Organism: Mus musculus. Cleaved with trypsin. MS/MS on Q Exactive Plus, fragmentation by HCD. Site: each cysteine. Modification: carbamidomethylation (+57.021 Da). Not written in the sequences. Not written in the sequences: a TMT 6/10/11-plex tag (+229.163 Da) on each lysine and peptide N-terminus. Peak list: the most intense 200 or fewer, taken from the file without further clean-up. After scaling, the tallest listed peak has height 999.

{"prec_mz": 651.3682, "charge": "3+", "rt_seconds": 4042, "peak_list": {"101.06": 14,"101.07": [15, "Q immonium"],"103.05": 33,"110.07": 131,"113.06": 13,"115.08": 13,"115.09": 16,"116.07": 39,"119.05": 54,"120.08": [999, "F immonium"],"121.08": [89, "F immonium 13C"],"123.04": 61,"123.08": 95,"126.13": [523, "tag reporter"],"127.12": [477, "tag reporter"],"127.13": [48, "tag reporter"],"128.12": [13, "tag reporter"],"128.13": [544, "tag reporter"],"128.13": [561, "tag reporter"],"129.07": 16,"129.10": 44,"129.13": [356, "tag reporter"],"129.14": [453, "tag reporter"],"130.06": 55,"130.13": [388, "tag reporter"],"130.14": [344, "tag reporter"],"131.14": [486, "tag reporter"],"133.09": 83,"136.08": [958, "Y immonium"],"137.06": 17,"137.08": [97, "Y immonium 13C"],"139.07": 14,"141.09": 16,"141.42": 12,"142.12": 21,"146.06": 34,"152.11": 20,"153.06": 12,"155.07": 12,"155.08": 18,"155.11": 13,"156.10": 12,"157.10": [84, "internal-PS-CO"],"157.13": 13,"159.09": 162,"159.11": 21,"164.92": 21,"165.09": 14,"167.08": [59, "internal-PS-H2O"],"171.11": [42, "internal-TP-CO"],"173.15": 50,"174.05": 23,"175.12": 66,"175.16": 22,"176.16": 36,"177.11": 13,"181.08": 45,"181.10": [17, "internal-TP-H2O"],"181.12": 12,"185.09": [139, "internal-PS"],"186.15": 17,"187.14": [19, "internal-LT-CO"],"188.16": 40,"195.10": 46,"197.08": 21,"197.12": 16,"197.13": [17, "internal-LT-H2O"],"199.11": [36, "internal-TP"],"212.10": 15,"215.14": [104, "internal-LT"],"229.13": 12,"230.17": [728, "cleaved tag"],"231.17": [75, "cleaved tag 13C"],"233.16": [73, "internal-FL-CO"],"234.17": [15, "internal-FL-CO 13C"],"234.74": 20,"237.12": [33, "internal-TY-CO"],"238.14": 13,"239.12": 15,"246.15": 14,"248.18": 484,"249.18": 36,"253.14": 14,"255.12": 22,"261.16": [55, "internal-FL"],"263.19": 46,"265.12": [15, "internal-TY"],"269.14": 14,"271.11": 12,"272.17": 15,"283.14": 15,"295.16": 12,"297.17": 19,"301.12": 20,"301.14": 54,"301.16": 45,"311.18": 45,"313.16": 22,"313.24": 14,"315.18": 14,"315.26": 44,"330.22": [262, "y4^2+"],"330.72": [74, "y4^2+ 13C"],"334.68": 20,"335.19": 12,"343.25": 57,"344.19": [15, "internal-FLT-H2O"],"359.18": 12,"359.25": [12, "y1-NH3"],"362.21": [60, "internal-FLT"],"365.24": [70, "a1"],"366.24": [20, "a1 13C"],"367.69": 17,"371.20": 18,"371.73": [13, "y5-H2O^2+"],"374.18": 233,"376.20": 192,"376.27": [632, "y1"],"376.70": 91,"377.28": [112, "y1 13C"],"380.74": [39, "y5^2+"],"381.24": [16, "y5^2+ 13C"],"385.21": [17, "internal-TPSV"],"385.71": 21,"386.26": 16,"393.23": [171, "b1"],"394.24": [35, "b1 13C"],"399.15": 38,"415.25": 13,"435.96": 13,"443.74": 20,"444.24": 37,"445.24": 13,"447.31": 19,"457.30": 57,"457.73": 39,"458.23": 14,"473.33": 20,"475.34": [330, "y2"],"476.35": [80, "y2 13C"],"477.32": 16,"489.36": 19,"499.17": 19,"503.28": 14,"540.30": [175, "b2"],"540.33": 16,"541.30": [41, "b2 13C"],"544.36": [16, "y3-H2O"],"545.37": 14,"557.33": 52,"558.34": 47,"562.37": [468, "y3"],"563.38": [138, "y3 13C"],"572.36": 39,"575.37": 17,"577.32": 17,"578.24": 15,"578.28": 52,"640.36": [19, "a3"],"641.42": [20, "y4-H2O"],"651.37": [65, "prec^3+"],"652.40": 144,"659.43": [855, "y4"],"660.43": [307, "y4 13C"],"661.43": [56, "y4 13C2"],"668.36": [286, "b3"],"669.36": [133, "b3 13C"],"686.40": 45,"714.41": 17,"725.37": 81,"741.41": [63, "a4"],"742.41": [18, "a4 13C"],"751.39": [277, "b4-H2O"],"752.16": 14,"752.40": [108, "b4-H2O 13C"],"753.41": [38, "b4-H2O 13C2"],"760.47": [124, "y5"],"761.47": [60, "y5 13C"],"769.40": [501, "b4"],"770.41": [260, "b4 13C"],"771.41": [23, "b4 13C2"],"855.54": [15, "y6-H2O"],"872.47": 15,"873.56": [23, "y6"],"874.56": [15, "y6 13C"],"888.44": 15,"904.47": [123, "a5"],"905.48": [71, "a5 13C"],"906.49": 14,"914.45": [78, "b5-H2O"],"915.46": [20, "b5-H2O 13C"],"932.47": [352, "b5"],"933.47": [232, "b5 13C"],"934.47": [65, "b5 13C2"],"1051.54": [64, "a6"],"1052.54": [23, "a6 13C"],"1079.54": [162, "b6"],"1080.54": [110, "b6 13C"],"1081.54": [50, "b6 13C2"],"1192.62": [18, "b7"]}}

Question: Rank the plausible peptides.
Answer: YFQTYFLTPSVK [99%]

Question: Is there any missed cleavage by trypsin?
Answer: Zero missed sites.

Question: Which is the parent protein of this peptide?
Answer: Guanine nucleotide-binding protein-like 1 (Gnl1, P36916), residues 397 to 408.